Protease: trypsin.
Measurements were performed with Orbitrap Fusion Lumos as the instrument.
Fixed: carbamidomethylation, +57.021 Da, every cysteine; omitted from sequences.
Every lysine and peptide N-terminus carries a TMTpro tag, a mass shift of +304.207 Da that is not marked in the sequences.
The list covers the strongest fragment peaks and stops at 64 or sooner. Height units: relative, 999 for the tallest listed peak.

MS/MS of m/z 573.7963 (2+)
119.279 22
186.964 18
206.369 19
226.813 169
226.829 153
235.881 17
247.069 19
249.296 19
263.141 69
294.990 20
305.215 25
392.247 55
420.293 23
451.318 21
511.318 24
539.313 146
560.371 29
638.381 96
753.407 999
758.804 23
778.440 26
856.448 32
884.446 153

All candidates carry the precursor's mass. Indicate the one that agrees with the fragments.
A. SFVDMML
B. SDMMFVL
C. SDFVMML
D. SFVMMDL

The answer is SFVDMML, option A. b and y ions matched to peaks: 6 for A, 1 for B, 4 for C and 3 for D.

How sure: strong
Annotation: y2 at 263.141, intact tag at 305.215, b1 at 392.247, a2 at 511.318, b2 at 539.313, b3 at 638.381, b4 at 753.407, a5 at 856.448, b5 at 884.446